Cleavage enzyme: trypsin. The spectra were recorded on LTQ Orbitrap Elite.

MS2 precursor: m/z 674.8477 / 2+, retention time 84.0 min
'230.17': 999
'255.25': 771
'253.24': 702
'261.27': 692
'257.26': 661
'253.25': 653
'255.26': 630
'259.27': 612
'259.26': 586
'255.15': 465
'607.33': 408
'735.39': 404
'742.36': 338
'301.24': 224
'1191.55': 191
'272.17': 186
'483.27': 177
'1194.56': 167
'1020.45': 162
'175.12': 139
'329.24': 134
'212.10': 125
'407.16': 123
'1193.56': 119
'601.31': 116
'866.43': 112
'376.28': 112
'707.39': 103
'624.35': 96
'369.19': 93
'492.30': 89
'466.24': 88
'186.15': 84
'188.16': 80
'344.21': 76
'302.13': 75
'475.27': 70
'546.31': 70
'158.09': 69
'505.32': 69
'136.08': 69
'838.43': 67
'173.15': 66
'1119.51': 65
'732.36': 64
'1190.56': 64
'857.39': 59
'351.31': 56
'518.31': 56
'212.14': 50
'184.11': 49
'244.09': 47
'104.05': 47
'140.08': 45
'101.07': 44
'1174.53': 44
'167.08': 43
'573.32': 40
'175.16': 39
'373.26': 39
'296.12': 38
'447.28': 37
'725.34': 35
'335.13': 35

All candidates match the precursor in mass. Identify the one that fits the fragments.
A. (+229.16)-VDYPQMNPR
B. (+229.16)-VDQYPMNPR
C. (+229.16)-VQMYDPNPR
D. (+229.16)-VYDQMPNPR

Option: D; peptide: (+229.16)-VYDQMPNPR.

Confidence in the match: 0.99
Peak annotations: immonium Q 101.07, immonium M 104.05, immonium Y 136.08, y1-NH3 158.09, y1 175.12, whole tag 230.17, y2-NH3 255.15, y2 272.17, a1 301.24, b1 329.24, y3-NH3 369.19, int(YDQ) 407.16, y4-NH3 466.24, y4 483.27, b2 492.30, b3 607.33, a4 707.39, y6-NH3 725.34, b4 735.39, y6 742.36, a5 838.43, y7 857.39, b5 866.43, y8 1020.45